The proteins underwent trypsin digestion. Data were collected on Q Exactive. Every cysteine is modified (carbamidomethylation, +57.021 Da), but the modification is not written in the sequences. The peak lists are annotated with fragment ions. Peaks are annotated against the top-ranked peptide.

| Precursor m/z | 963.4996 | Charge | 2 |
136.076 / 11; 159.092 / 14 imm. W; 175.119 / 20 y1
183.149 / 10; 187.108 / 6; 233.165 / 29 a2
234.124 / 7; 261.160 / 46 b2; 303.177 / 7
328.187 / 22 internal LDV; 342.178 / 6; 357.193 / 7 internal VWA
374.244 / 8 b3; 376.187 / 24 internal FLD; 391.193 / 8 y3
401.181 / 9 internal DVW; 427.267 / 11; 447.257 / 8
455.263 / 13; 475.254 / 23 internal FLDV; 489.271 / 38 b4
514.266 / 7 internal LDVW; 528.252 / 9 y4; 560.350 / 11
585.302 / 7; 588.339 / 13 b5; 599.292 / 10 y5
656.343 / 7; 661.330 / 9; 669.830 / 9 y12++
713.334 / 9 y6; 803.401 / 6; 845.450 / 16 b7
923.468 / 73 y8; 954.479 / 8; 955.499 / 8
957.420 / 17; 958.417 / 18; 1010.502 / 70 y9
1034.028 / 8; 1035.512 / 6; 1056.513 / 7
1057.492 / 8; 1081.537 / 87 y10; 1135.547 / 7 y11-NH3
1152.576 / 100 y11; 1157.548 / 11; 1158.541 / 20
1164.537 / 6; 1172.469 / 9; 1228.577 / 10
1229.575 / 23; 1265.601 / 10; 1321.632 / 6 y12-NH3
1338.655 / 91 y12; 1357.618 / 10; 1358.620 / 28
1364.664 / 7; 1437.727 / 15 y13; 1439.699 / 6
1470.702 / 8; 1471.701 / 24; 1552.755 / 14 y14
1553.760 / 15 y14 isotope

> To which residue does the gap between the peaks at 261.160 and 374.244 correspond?
A difference of 113.084 is observed; it matches leucine or isoleucine (L/I), residue mass 113.084.

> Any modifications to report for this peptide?
No, none.

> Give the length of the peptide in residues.
Length: 17 residues.

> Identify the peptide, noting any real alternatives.
LFLDVWAASPINAHTDR
How sure: high, 99%